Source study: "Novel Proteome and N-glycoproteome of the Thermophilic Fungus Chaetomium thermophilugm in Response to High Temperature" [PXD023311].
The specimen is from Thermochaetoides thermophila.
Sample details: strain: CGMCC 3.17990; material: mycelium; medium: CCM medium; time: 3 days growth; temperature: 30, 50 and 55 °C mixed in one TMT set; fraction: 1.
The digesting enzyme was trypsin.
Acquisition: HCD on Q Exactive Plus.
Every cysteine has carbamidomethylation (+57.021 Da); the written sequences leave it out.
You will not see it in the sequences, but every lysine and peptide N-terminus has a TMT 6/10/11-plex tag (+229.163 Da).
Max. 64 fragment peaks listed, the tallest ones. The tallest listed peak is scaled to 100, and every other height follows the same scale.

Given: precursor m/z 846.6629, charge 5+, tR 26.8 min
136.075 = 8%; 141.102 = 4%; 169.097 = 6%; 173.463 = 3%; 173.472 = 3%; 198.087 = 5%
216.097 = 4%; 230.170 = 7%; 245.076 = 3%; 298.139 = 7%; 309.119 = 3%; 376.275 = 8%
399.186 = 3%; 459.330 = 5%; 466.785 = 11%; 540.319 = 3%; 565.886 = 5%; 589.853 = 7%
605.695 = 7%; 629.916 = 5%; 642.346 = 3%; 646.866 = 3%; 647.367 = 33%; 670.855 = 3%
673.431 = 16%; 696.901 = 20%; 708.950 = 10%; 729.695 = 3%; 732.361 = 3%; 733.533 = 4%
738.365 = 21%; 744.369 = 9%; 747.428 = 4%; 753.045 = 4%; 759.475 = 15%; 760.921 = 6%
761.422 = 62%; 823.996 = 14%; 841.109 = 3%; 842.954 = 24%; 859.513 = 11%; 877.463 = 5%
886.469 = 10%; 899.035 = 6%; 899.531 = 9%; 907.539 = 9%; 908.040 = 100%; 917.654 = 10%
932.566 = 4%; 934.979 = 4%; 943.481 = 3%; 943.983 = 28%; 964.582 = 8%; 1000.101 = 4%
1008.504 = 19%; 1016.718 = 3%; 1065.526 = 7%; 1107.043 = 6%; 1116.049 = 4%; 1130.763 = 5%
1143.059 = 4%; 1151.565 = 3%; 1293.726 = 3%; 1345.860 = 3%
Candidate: MKVDFVDVEYSDENTALPAETASQNVALKK (0.99)
Molecular formula: C176[13C]16H310N40[15N]4O59S
Precursor error: +0.8 ppm
Share of listed intensity explained: 87%
Protein: glutamine--fructose-6-phosphate transaminase (isomerizing) (CTHT_0003740, G0RZP9)
Residues: 256-285
Taxon: Chaetomium thermophilum
Stretches of unproven order: M1-D4, A27-L28
Fragment assignments: {"immonium Y": 136.075, "PA-CO internal": 141.102, "PA internal": 169.097, "NT-H2O internal": 198.087, "NT internal": 216.097, "tag ion": 230.170, "DE internal": 245.076, "PAE internal": 298.139, "y1": 376.275, "PAET internal": 399.186, "y4^2": 459.330, "b4^2": 466.785, "b5^2": 540.319, "y6^2": 565.886, "b6^2": 589.853, "y13^3": 605.695, "y7^2": 629.916, "b7^2": 647.367, "y8^2": 673.431, "b8^2": 696.901, "y9^2": 708.950, "y2": 733.533, "y10^2": 759.475, "b9^2": 761.422, "y11^2": 823.996, "b10^2": 842.954, "y12^2": 859.513, "b11-H2O^2": 877.463, "b11^2": 886.469, "y13-H2O^2": 899.035, "y13-NH3^2": 899.531, "y13^2": 908.040, "y4": 917.654, "b4": 932.566, "b12-H2O^2": 934.979, "b12^2": 943.983, "y14^2": 964.582, "y15^2": 1000.101, "b13^2": 1008.504, "y5": 1016.718, "b14^2": 1065.526, "b15-H2O^2": 1107.043, "b15^2": 1116.049, "y6": 1130.763, "b16-NH3^2": 1143.059, "b16^2": 1151.565, "b7": 1293.726, "y8": 1345.860}